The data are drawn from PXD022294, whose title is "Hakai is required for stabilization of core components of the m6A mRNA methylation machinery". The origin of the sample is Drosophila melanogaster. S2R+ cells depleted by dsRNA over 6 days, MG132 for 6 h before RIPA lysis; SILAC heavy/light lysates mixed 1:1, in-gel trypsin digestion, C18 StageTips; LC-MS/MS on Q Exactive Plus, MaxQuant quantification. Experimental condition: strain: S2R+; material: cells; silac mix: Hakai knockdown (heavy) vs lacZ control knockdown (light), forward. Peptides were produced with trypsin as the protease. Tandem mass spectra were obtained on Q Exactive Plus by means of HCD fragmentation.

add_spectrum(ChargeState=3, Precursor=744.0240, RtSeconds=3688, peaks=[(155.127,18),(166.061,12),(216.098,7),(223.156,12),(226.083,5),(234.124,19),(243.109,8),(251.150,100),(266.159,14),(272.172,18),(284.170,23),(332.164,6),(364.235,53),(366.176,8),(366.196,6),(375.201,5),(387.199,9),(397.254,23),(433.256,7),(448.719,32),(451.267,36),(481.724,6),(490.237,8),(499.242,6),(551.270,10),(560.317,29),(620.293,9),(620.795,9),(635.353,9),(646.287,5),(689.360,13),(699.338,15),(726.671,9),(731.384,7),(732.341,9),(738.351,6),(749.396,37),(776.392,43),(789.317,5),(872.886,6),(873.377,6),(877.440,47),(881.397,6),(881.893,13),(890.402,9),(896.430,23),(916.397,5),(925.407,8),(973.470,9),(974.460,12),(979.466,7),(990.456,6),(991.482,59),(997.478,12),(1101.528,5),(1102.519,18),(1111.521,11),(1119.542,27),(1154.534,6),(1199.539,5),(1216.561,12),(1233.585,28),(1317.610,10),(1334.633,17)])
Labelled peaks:
155.127,y1
216.098,int TN
223.156,a2
243.109,int NQ
251.150,b2
266.159,y2-18
284.170,y2
364.235,b3
366.196,b7-18^2+
375.201,b7^2+
397.254,y3
433.256,b4-18
448.719,b8^2+
451.267,b4
490.237,b9-18^2+
499.242,b9^2+
551.270,y9-18^2+
560.317,y4
620.293,b11^2+
620.795,b11^2+ iso1
635.353,b6
689.360,y5
731.384,b7-18
738.351,p-17^3+
749.396,b7
776.392,y6
877.440,y7
881.397,y15-18^2+
881.893,y15-17^2+
890.402,y15^2+
896.430,b8
925.407,y16-17^2+
973.470,y8-18
974.460,y8-17
979.466,b9-18
990.456,y17^2+
991.482,y8
997.478,b9
1101.528,y9-18
1102.519,y9-17
1111.521,b10
1119.542,y9
1216.561,y10-17
1233.585,y10
1317.610,y11-17
1334.633,y11
Peptide candidates:
1. LHISPSNM(ox)TNQNTSEYLEK(+8) | firm
Modifications: oxidation on M8 and a heavy SILAC label on K19 | Error: +1.7 ppm | Neutral mass: 2229.050 Da | Order not fixed by the main ion series: L1-H2, P5-S6